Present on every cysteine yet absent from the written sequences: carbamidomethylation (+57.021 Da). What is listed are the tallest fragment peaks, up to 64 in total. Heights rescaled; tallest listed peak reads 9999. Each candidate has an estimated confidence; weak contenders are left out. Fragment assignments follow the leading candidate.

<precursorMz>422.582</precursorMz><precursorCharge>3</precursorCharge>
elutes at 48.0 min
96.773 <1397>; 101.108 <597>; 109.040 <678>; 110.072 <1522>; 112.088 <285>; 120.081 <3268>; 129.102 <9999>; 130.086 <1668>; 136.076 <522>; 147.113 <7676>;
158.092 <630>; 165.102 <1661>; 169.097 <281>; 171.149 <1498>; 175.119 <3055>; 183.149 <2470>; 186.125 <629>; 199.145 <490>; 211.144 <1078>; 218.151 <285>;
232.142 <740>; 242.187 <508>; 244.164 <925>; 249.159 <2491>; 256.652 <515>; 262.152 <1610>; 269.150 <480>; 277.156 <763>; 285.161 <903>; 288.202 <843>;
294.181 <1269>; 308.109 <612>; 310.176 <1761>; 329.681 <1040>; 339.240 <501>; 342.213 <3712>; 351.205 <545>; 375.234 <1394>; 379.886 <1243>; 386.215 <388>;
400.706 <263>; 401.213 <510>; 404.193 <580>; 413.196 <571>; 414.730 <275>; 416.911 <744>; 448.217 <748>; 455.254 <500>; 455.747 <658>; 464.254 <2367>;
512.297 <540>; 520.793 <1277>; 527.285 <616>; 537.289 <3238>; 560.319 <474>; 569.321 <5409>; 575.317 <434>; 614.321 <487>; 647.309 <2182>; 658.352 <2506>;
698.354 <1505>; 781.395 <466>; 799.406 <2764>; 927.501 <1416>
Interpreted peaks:
m/z 175.12: y1
m/z 262.15: y2
m/z 375.23: y3
m/z 512.30: y4
m/z 256.65: y4++
m/z 569.32: y5
m/z 285.16: y5++
m/z 698.35: y6
m/z 799.41: y7
m/z 927.50: y8
m/z 464.25: y8++
m/z 520.79: y9++
m/z 379.89: y10+++
m/z 339.24: b3
m/z 158.09: y1-NH3
m/z 781.40: y7-H2O
m/z 455.25: y8-H2O++
m/z 455.75: y8-NH3++
m/z 560.32: y10-H2O++
m/z 101.11: a1
m/z 416.91: prec-NH3+++
m/z 110.07: H immonium
m/z 112.09: R-NH3 immonium
Assignment: KPLKTEGHLSR (confidence 0.99)
Backbone bonds with an ion: 10 of 10; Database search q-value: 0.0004; Stretches of unproven order: none

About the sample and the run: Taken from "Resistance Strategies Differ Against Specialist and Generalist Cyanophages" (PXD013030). Sample details: organism: Synechococcus; treatment: cyanophage infection. The peptides come from proteins digested with trypsin. Instrument and fragmentation method: Q Exactive, HCD.